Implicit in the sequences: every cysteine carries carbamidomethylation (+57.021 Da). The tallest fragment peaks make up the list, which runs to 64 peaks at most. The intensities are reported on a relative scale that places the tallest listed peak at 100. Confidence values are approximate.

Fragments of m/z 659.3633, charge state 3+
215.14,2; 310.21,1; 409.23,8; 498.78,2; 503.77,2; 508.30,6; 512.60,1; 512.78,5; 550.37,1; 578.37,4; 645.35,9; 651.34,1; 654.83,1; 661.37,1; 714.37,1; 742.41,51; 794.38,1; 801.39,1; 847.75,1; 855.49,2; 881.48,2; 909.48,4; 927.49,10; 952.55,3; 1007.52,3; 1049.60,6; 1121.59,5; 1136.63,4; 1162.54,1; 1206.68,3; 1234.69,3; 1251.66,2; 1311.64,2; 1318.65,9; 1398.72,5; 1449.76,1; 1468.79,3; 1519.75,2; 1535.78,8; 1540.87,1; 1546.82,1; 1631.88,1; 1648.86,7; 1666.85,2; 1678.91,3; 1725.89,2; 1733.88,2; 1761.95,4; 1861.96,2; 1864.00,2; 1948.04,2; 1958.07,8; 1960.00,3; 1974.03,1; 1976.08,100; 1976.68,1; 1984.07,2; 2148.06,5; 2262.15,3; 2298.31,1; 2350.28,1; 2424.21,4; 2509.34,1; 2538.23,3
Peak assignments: 409.23 (y3 +PHR); 508.30 (y4 +V); 645.35 (y5 +H); 742.41 (y6 +P); 855.49 (y7 +I); 952.55 (y8 +P); 1049.60 (y9 +P); 1136.63 (y10 +S); 1251.66 (y11 +D); 1398.72 (y12 +F); 1535.78 (y13 +H); 1648.86 (y14 +L); 1761.95 (y15 +L); 881.48 (y15(2+)); 215.14 (b2 +LT); 578.37 (b5 +LLH); 927.49 (b8 +FDS); 512.78 (b9(2+) +P); 1121.59 (b10 +P); 1234.69 (b11 +I); 1468.79 (b13 +PH); 310.21 (b3-H2O); 909.48 (b8-H2O); 503.77 (b9-H2O(2+)); 550.37 (a5); 1206.68 (a11); 1976.08 (p)
Top candidate: LTLLHFDSPPIPHVPHR
Certainty: 0.99
PTMs: none
Precursor mass error: -5.6 ppm
Matched intensity: 77%
Cleavages seen: 13 of 16
Protein match: Tubulin-specific chaperone D (Tbcd, Q8BYA0)
Organism: Mus musculus
Peptide ends: one end was not made by the enzyme
Order taken from the database: L1-T2, P15-R17

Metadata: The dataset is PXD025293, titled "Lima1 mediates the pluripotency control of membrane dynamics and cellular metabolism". The sample is from Mus musculus. The sample: treatment: proximity-dependent biotinylation of Lima1 interactors; extract: anti-biotin antibody enrichment of biotinylated peptides. Digestion of the proteins employed trypsin. Tandem mass spectra were obtained on timsTOF Pro. Note that fragments of known charge are reported as if singly charged.